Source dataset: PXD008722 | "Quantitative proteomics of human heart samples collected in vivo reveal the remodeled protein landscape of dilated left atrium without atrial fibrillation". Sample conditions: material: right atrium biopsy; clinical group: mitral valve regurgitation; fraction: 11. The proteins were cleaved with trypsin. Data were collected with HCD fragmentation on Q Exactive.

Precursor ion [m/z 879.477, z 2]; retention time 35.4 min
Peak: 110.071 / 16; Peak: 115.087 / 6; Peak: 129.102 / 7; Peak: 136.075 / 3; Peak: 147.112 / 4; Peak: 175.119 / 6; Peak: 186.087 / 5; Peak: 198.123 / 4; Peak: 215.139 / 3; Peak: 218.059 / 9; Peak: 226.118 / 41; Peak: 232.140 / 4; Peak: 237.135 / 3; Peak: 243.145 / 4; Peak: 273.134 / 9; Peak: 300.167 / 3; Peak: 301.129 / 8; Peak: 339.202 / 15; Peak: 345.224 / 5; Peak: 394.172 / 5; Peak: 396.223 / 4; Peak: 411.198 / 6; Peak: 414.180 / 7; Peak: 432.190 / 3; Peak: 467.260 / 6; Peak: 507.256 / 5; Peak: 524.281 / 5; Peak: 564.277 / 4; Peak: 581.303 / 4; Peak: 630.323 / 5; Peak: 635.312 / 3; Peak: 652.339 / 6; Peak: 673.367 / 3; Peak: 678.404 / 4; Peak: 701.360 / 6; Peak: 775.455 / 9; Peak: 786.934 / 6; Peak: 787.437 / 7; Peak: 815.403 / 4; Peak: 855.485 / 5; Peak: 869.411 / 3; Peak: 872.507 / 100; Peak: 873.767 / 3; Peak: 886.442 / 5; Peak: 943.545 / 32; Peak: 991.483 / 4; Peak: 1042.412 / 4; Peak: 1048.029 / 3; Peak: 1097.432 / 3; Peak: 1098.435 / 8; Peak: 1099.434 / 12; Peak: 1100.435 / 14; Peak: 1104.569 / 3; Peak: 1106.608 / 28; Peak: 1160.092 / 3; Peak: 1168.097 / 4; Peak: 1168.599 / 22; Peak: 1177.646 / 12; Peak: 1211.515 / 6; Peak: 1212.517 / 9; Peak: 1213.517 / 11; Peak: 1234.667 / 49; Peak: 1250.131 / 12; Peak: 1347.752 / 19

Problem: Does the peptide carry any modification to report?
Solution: No, there is none to report.

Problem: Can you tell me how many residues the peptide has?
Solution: Residues: 17.

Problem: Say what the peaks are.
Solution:
- 110.07: immonium H
- 136.08: immonium Y
- 175.12: y1
- 186.09: b2
- 198.12: int PQ-CO
- 226.12: int PQ
- 232.14: y2
- 237.14: int HV
- 339.20: int PQL
- 345.22: y3
- 394.17: b4-NH3
- 396.22: int PQLG
- 411.20: b4
- 467.26: int PQLGA
- 507.26: b5-NH3
- 524.28: b5
- 564.28: b6-NH3
- 581.30: b6
- 630.32: int PQLGAY
- 635.31: b7-NH3
- 652.34: b7
- 678.40: y6
- 775.46: y7
- 786.93: y15++
- 787.44: y15++ iso1
- 815.40: b8
- 855.49: y8-NH3
- 869.41: b9-NH3
- 872.51: y8
- 886.44: b9
- 943.55: y9
- 1106.61: y10
- 1177.65: y11
- 1234.67: y12
- 1347.75: y13

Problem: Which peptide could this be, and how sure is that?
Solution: ANPQLGAYAPPPHVIGR
Confidence: secure, 99%

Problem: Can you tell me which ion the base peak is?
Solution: m/z: 872.507 | Ion: y8 | Description: the last 8 residues (PPPHVIGR), charge 1+

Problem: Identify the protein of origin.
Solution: Apolipoprotein L2 (APOL2, Q9BQE5), residues 232 to 248.